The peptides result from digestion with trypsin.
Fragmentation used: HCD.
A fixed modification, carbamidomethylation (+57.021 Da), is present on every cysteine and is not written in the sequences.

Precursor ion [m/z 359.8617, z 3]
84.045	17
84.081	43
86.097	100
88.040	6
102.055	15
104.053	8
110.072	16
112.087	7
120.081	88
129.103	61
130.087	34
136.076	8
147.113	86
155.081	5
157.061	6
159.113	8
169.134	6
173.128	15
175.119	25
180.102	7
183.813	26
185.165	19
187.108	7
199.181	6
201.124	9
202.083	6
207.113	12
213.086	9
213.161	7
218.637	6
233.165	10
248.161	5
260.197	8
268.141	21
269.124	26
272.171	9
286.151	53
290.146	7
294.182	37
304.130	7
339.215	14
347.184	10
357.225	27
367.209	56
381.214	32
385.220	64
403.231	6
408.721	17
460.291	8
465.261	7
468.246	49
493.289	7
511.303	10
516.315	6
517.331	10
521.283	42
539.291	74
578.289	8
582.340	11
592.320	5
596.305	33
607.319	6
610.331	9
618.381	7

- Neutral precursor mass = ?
  1076.563 Da = 3 × (m/z − 1.00728).

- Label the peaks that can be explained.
  84.05,imm(E-H2O)
84.08,imm(K-NH3)
102.06,a1
112.09,imm(R-NH3)
120.08,imm(F)
129.10,y1-H2O
130.09,y1-NH3
147.11,y1
155.08,PG internal
268.14,b2-H2O
269.12,b2-NH3
286.15,b2
290.15,y6-NH3++
294.18,y2
347.18,y7++
357.23,a3
367.21,b3-H2O
381.21,y3
385.22,b3
468.25,y4
511.30,a5
521.28,b5-H2O
539.29,b5
578.29,y6-H2O
582.34,a6
592.32,b6-H2O
596.31,y6
610.33,b6

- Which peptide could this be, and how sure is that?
  1. ERVPGASSFK (almost certain, 99%)

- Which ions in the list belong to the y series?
  y1, y2, y3, y4, y6 and y7.

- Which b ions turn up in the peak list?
  b2, b3, b5 and b6.

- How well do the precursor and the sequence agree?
  By calculation the m/z is 359.8611, which means an error of +1.7 ppm.